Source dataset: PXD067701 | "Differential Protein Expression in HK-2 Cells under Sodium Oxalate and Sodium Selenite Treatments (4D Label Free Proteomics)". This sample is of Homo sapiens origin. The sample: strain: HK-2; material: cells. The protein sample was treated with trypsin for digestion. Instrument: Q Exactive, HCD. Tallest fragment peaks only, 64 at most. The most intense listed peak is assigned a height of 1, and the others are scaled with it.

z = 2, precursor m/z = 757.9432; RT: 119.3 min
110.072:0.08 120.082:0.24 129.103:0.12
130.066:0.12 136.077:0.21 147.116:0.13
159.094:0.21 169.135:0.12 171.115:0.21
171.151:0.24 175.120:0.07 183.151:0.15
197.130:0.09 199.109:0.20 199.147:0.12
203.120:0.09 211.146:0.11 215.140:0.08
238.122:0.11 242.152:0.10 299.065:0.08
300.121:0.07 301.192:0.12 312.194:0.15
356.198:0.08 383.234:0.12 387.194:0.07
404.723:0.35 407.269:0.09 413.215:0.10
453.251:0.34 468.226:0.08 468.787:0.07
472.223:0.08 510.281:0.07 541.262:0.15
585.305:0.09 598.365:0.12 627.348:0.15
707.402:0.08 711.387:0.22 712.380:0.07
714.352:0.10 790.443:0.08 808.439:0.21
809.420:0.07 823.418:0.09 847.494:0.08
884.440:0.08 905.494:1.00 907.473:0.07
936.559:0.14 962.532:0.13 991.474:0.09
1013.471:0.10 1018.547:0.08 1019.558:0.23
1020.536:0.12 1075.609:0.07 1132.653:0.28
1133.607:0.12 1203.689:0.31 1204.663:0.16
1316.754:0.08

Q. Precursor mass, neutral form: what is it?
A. 1513.872 Da, the result of (m/z minus 1.00728) times 2.

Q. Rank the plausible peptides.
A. TPIAGLDNINVFLK - 0.99

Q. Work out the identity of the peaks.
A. {"147.116": "y1", "407.269": "y3", "847.494": "y7", "962.532": "y8", "1075.609": "y9", "1132.653": "y10", "1203.689": "y11", "1316.754": "y12", "707.402": "y13++", "199.109": "b2", "312.194": "b3", "383.234": "b4", "129.103": "y1-H2O", "171.115": "a2", "242.152": "IAG internal", "120.082": "imm. F"}

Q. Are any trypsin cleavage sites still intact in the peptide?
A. No site was missed.

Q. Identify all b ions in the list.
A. b2, b3 and b4.